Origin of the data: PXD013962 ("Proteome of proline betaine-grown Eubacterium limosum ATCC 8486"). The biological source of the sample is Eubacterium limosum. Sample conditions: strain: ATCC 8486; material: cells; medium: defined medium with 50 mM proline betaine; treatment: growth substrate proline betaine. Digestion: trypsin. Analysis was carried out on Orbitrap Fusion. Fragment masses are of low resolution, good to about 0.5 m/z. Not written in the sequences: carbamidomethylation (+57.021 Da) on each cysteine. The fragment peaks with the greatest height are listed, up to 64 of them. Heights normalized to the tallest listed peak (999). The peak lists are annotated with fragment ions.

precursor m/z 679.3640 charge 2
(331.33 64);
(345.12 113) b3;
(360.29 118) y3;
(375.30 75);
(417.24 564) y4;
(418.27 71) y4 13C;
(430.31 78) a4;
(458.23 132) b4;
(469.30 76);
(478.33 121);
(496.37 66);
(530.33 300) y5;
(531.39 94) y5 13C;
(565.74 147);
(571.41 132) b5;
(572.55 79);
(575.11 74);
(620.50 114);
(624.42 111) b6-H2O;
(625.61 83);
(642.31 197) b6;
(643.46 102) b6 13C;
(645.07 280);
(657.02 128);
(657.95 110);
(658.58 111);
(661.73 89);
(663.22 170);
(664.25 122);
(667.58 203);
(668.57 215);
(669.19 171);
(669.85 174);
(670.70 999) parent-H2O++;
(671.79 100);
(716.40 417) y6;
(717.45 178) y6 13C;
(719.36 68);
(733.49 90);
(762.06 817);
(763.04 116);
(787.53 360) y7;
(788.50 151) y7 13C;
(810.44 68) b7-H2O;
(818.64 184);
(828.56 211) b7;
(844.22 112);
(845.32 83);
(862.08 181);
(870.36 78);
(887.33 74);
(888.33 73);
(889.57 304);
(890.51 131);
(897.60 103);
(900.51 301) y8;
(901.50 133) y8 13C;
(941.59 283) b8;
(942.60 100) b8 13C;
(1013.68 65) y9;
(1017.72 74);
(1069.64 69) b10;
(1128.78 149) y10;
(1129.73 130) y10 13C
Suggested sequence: TQDILAWLGANR
Confidence in the match: very strong, 99%
Modifications: none
Calculated monoisotopic mass: 1356.7150 Da
Precursor mass error: -1.1 ppm
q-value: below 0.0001
Stretches of unproven order: T1-Q2, N11-R12